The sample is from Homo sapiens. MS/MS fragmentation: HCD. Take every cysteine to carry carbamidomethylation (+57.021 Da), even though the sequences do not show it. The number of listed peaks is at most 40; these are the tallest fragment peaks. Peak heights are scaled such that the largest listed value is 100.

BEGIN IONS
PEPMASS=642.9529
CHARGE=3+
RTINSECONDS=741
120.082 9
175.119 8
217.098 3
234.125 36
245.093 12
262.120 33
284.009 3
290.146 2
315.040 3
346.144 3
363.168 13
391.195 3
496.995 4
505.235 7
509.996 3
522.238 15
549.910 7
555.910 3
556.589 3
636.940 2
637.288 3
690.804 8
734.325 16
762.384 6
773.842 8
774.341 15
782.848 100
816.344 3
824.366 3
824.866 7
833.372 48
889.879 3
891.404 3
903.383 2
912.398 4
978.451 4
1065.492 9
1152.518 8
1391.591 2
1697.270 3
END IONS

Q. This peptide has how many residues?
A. It contains 17 residues.

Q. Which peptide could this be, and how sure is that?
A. NFTPSNNSSSEEKNTDR
Estimated probability: 0.99
Not ruled out: none

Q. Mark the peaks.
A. y1 175.119 | y2 290.146 | y3 391.195 | y4 505.235 | y6 762.384 | y8 978.451 | y9 1065.492 | y10 1152.518 | y12 2+ 690.804 | y13 2+ 734.325 | y14 2+ 782.848 | y14 3+ 522.238 | y15 2+ 833.372 | b2 262.120 | b3 363.168 | y14-H2O 2+ 773.842 | y14-NH3 2+ 774.341 | y15-H2O 2+ 824.366 | y15-NH3 2+ 824.866 | b2-NH3 245.093 | b3-NH3 346.144 | a2 234.125 | Imm-F 120.082